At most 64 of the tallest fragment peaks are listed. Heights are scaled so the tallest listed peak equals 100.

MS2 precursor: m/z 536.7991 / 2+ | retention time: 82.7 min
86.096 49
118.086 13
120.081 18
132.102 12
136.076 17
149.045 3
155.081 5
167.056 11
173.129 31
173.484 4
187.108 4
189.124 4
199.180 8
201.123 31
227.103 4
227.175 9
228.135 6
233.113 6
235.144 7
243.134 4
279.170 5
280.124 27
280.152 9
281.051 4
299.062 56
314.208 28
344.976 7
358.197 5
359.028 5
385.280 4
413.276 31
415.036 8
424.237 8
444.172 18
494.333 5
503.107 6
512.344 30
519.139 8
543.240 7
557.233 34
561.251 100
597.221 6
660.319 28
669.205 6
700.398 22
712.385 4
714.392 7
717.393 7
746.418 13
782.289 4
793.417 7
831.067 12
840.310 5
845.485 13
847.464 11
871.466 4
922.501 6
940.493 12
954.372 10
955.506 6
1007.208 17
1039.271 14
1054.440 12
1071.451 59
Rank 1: SLLVVPGSSDV
Probability: 99%
Modified residues: none
Molecular formula: C47H81N11O17
Monoisotopic mass: 1071.5812 Da
Error: +2.3 ppm
Explained intensity: 41%
Bonds covered: 6 of 10
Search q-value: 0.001
From protein: Protein NYNRIN (NYNRIN, Q9P2P1)
Neutral mass: 1071.584 Da
Fragment ions:
ion	m/z
y1	118.09
y2	233.11
y6	561.25
y7	660.32
b2	201.12
b3	314.21
b4	413.28
b5	512.34
b10	955.51
y6-H2O	543.24
b5-H2O	494.33
a2	173.13
a4	385.28
int. PGSSD	444.17
imm(L/I)	86.10

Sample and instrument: Organism(s): Homo sapiens. The sample: run type: fraction series; strain: SK-N-MC expressing HLA-A*02:01; material: cells; health: Ewing sarcoma; treatment: untreated; extract: HLA class I peptides (bb7.2 immunoprecipitation); fraction: 3. The workflow contained no protease digestion step. The instrument used was Orbitrap Fusion.